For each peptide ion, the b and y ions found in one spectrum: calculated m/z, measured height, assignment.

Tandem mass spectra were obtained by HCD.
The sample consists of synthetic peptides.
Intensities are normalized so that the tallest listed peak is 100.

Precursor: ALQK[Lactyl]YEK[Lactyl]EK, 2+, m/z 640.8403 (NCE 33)
147.113	13	y1
185.128	24	b2
276.155	12	y2
313.187	15	b3
384.692	1	y5++
476.271	40	y3
484.750	3	y6++
513.303	10	b4
548.780	8	y7++
605.314	36	y4
605.322	36	y8++
676.366	1	b5
768.377	100	y5
968.494	82	y6
1005.525	1	b7
1096.552	35	y7
1209.636	1	y8

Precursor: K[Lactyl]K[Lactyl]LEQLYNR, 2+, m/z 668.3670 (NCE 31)
175.119	32	y1
289.162	17	y2
386.216	2	b5++
401.239	52	b2
452.225	34	y3
468.251	1	y7++
514.324	22	b3
565.309	14	y4
568.309	3	y8++
581.311	1	b8++
643.366	7	b4
693.368	30	y5
771.425	5	b5
822.410	46	y6
884.509	3	b6
935.495	100	y7
1135.611	19	y8

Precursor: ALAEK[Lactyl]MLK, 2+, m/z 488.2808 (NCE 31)
147.113	19	y1
185.128	49	b2
256.166	6	b3
260.197	7	y2
360.702	1	y5++
391.237	10	y3
396.220	6	y6++
415.228	1	b7++
452.762	3	y7++
585.324	4	b5
591.353	18	y4
716.365	2	b6
720.396	18	y5
791.433	100	y6
904.517	4	y7

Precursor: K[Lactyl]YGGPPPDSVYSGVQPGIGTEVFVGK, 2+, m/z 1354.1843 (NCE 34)
147.113	11	y1
204.134	46	y2
303.203	35	y3
421.208	14	b3
450.271	41	y4
478.230	29	b4
549.340	20	y5
575.282	27	b5
672.335	12	b6
678.382	6	y6
689.320	7	b13++
836.451	39	y8
1006.557	6	y10
1070.515	11	b10
1103.609	100	y11
1115.573	6	y22++
1474.790	12	y15
1637.853	9	y16

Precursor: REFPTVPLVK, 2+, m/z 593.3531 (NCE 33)
147.113	32	y1
246.181	33	y2
286.151	2	b2
316.164	1	b5++
359.265	3	y3
365.698	4	b6++
414.224	12	b7++
433.219	4	b3
456.318	34	y4
470.766	1	b8++
520.300	1	b9++
530.272	1	b4
555.386	1	y5
631.320	17	b5
730.388	100	b6
753.487	2	y7
827.441	2	b7
900.555	1	y8
940.525	59	b8
1029.598	1	y9
1039.594	21	b9

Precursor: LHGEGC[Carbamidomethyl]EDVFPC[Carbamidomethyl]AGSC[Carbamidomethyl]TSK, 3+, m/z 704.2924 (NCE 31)
147.113	15	y1
234.145	7	y2
251.150	6	b2
308.172	2	b3
327.637	2	b6++
335.193	5	y3
355.661	1	y7++
392.158	5	b7++
435.676	2	y8++
437.214	9	b4
449.672	28	b8++
484.202	93	y9++
494.236	3	b5
495.223	2	y4
499.206	5	b9++
557.736	7	y10++
582.255	9	y5
621.266	1	b11++
639.277	25	y6
654.266	9	b6
710.314	27	y7
783.309	13	b7
870.344	31	y8
898.336	51	b8
902.353	1	y16++
967.397	100	y9
997.404	46	b9
999.393	12	y18++
1114.466	11	y10
1144.473	10	b10
1213.534	1	y11

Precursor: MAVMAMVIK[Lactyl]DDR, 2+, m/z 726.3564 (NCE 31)
175.119	100	y1
203.085	89	b2
290.146	20	y2
302.153	86	b3
405.173	29	y3
433.194	10	b4
504.231	1	b5
524.274	2	b9++
575.783	2	y9++
605.289	14	y4
718.373	29	y5
817.441	29	y6
948.482	42	y7
1019.519	63	y8
1150.559	41	y9
1249.628	10	y10
1320.665	6	y11

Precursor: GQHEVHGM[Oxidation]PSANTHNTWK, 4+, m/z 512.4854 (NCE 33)
147.113	92	y1
186.087	92	b2
333.192	100	y2
343.174	67	y5++
344.662	56	b6++
373.172	90	b7++
446.690	88	b8++
548.283	68	y4
578.281	77	y10++
621.285	56	y16+++
688.316	63	b6

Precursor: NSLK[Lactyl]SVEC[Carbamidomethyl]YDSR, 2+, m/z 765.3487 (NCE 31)
175.119	85	y1
202.082	66	b2
262.151	98	y2
315.166	100	b3
351.195	7	b6++
508.211	5	y8++
515.282	23	b4
540.241	1	y4
634.777	6	b10++
664.811	5	y10++
1015.415	4	y8

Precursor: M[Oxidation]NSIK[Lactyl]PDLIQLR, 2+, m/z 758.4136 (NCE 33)
175.119	22	y1
262.086	29	b2
288.203	3	y2
349.118	17	b3
380.189	3	b6++
416.262	4	y3
427.758	2	y7++
462.202	6	b4
527.816	4	y8++
529.346	5	y4
642.430	18	y5
662.318	3	b5
757.457	2	y6
854.509	100	y7
1054.625	38	y8
1167.710	19	y9
1254.742	14	y10
1368.785	3	y11

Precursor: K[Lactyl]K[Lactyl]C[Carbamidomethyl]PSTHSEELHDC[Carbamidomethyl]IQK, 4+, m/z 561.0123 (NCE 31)
147.113	100	y1
201.123	10	b2++
249.123	2	b5+++
275.171	25	y2
388.255	8	y3
401.239	65	b2
420.196	15	y10+++
481.226	7	b11+++
521.753	2	y8++
535.750	5	b8++
586.274	5	y9++
614.270	1	y15+++
629.790	4	y10++
656.293	11	b15+++
658.323	1	b4
663.313	1	y5
698.320	1	y11++
745.355	3	b5
792.360	4	y13++
846.403	1	b6
927.393	2	b14++
983.935	4	b15++

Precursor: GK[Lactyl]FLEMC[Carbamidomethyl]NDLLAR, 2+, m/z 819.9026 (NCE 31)
175.119	71	y1
246.156	14	y2
258.145	100	b2
351.201	5	y6++
359.240	12	y3
405.213	58	b3
472.324	13	y4
518.297	9	b4
647.340	9	b5
701.394	8	y6
1393.649	3	b11

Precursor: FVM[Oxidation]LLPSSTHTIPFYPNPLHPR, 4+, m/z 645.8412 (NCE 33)
175.119	9	y1
205.119	3	y3++
247.144	19	b2
272.172	25	y2
310.187	19	y5++
367.209	4	y6++
394.180	48	b3
409.231	24	y3
415.735	29	y7++
497.267	8	y8++
507.264	27	b4
522.315	8	y4
615.813	3	b11++
619.367	100	y5
672.355	4	b12++
717.400	2	b6
720.881	2	b13++
733.410	20	y6
830.463	84	y7
981.005	13	y17++
981.495	16	b17++
993.526	8	y8
1037.547	2	y18++
1140.595	4	y9
1237.648	34	y10
1343.703	6	b12
1350.732	3	y11
1451.779	4	y12

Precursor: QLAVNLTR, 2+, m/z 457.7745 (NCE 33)
175.119	69	y1
242.150	9	b2
276.167	12	y2
313.187	100	b3
389.251	11	y3
412.255	17	b4
503.294	51	y4
602.362	76	y5